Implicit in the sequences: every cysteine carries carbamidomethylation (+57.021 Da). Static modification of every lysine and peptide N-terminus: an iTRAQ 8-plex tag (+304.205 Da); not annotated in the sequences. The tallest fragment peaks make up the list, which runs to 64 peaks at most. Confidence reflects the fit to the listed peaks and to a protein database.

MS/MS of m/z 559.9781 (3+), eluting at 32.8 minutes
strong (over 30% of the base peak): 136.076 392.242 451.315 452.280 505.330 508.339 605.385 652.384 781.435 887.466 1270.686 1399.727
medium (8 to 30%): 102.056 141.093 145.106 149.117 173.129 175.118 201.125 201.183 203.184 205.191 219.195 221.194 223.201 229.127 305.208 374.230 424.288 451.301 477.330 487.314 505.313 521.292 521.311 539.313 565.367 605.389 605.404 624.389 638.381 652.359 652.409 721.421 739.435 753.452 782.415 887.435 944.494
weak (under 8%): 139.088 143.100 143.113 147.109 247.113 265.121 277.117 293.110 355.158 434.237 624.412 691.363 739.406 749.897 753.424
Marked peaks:
b4 781.44
imm(Y) 136.08
y2 508.34
b1 392.24
b2 505.33
b3 652.38
y1 451.32
y3 605.39
whole tag 305.21
b5 944.49
a2 477.33
b2-H2O 487.31
a3 624.39
imm(E) 102.06
Proposed peptide: SIFEYEPGK
Assignment confidence: 99%
Lower-ranked matches: n/a
Elemental formula: C64[13C]14H120N16[15N]2O22
Monoisotopic mass: 1676.9235 Da
Mass error: -6.6 ppm
Observed mass: 1676.912 Da

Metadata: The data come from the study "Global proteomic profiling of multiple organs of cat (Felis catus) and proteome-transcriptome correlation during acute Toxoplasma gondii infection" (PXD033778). This one is from Felis catus. Recorded for this sample: time: 7 days post-infection. Digest: trypsin. Mass spectrometer used: TripleTOF 5600.